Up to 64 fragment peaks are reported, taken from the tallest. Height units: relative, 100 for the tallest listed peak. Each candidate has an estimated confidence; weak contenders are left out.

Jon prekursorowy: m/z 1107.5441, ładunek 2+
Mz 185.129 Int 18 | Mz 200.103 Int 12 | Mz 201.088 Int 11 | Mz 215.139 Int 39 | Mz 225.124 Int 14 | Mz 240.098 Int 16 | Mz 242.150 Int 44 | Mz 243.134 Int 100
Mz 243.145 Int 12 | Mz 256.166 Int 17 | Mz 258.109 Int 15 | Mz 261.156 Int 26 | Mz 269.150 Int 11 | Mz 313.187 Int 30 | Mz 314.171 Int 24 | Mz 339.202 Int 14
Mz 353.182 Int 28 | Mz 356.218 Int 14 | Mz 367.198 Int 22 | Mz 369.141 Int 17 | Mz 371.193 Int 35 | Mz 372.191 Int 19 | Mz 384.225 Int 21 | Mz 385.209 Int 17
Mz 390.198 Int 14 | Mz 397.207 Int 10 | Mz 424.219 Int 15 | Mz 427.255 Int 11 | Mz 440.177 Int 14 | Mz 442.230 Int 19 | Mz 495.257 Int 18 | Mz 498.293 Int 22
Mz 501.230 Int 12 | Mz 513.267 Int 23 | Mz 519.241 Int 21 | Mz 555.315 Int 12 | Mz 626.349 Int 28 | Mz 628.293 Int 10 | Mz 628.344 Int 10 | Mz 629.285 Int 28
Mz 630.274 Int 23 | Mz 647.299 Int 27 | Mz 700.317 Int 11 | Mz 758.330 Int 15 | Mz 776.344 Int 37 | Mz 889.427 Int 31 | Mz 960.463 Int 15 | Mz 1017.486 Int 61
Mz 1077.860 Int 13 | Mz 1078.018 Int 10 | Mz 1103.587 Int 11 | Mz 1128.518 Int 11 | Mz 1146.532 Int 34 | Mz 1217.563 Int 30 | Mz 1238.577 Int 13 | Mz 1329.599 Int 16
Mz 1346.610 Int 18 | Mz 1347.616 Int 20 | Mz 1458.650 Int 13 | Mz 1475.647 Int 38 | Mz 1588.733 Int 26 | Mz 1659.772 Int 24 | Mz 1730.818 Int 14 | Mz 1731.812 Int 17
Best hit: IELQAALEEAEGALEQEENK, 0.70; LELQAALEEAEGALEQEENK, 0.25
The sequence fits with Ile and with Leu.
Measured neutral mass: 2213.074 Da
Matched peaks, taking the likeliest candidate: {"y2": 261.16, "y3": 390.20, "y4": 519.24, "y5": 647.30, "y6": 776.34, "y7": 889.43, "y8": 960.46, "y9": 1017.49, "y10": 1146.53, "y11": 1217.56, "y12": 1346.61, "y13": 1475.65, "y14": 1588.73, "y15": 1659.77, "y16": 1730.82, "b2": 243.13, "b3": 356.22, "b5": 555.32, "b6": 626.35, "y2-H2O": 243.15, "y3-H2O": 372.19, "y4-H2O": 501.23, "y5-H2O": 629.29, "y5-NH3": 630.27, "y6-H2O": 758.33, "y10-H2O": 1128.52, "b2-H2O": 225.12, "a2": 215.14, "int AL": 185.13, "int QA": 200.10, "int EA": 201.09, "int EQ-H2O": 240.10, "int LQ": 242.15, "int AAL": 256.17, "int EQ": 258.11, "int LQA": 313.19, "int ALE": 314.17, "int ELQ-H2O": 353.18, "int ELQ": 371.19, "int LQAA": 384.23, "int AALE": 385.21, "int ELQA": 442.23, "y12 13C": 1347.62, "y16 13C": 1731.81}

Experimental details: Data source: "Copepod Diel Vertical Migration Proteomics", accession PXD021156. Sample conditions: organism: Pleuromamma xiphias; material: whole body (single copepod); setting: open ocean, subtropical Atlantic, plankton tow. Proteolysis was carried out with trypsin. Fragment spectra were generated by HCD and measured on Q Exactive.